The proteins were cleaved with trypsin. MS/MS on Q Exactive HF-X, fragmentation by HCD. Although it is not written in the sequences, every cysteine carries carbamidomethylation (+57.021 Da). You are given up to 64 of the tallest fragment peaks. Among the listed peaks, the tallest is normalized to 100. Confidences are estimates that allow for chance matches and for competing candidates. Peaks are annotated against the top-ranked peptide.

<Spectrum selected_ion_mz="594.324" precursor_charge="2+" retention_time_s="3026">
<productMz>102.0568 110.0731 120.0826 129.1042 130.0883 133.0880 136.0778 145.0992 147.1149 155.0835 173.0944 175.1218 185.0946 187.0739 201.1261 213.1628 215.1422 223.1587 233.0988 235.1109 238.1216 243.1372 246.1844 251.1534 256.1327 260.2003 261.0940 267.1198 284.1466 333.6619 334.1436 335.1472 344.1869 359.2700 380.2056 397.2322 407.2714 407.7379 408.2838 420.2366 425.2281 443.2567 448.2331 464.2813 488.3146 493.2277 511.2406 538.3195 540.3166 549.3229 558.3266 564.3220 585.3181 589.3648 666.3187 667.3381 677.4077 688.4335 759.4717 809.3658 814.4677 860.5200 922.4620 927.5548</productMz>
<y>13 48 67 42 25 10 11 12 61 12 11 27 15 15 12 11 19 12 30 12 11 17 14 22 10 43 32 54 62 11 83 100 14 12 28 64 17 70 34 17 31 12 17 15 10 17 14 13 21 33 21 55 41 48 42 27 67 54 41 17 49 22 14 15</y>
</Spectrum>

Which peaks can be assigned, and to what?
  175.1218 y1
  564.3220 y4
  677.4077 y5
  814.4677 y6
  407.7379 y6^2+
  927.5548 y7
  464.2813 y7^2+
  261.0940 b2
  511.2406 b4
  493.2277 b4-H2O
  102.0568 a1
  233.0988 a2
  585.3181 prec-H2O^2+
  110.0731 imm. H
  120.0826 imm. F

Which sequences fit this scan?
EMIHLFIER (almost certain)

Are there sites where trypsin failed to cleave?
None were missed.

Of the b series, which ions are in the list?
b2 and b4.